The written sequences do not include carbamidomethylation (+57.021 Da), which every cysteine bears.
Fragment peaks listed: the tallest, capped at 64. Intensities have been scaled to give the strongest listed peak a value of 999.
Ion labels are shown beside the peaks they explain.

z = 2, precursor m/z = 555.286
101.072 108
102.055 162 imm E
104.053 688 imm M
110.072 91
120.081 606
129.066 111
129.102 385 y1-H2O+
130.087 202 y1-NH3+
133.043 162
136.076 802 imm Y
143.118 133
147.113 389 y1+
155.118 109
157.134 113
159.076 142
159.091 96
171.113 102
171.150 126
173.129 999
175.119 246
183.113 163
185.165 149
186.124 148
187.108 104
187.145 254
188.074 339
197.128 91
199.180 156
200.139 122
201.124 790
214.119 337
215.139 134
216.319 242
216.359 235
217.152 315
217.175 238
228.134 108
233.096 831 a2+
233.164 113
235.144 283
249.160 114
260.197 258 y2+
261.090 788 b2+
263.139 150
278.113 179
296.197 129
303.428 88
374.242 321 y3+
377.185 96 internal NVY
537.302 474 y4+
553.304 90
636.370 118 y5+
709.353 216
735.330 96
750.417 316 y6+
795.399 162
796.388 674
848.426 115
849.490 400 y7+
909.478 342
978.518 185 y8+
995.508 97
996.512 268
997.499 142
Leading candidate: MEVNVYNIK [0.99]
Modifications: none; Formula: C49H80N12O15S; Theoretical neutral mass: 1108.5587 Da; Intensity explained: 38%; Cleavages seen: 8 of 8; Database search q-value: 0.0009; Observed mass: 1108.557 Da

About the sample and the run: Proteolytic enzyme: trypsin. Ions fragmented via HCD.